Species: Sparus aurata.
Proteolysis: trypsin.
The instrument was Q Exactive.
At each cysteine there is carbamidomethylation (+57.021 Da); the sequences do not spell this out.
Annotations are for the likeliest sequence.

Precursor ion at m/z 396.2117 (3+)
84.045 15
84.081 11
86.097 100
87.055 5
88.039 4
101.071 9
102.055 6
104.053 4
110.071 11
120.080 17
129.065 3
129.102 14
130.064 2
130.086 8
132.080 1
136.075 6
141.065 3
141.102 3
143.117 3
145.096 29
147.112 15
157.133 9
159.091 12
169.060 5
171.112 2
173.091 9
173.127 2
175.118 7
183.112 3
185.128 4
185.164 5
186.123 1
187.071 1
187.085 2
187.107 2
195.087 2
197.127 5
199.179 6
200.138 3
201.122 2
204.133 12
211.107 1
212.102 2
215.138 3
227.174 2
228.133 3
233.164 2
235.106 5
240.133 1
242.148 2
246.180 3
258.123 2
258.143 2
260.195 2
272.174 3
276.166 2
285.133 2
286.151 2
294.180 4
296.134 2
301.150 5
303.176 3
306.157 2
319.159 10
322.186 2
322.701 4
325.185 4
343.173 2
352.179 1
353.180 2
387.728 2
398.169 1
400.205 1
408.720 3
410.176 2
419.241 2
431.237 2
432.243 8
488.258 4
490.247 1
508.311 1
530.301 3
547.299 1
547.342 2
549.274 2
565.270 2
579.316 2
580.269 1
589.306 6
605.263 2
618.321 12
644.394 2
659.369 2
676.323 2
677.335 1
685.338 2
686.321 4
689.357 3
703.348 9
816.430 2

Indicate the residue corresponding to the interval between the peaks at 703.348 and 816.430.
With a residue mass of 113.084, leucine or isoleucine (L/I) matches the gap of 113.082.

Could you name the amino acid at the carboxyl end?
K (lysine).

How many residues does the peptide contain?
Residue count: 11.

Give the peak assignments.
m/z 147.112: y1
m/z 294.180: y2
m/z 431.237: y3
m/z 488.258: y4
m/z 589.306: y5
m/z 703.348: y6
m/z 352.179: y6^2
m/z 816.430: y7
m/z 408.720: y7^2
m/z 187.071: b2
m/z 129.102: y1-18
m/z 130.086: y1-17
m/z 286.151: y5-18^2
m/z 685.338: y6-18
m/z 686.321: y6-17
m/z 343.173: y6-18^2
m/z 400.205: y7-17^2
m/z 169.060: b2-18
m/z 353.180: b4-18
m/z 102.055: a1
m/z 242.148: int. GAL
m/z 296.134: int. TGH
m/z 410.176: int. NTGH
m/z 84.045: E-18 immonium
m/z 84.081: K-17 immonium
m/z 86.097: L/I immonium
m/z 87.055: N immonium
m/z 110.071: H immonium
m/z 120.080: F immonium

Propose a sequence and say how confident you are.
EGALLNTGHFK, 99%

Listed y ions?
y1, y2, y3, y4, y5, y6 and y7.

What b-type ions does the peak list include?
b2.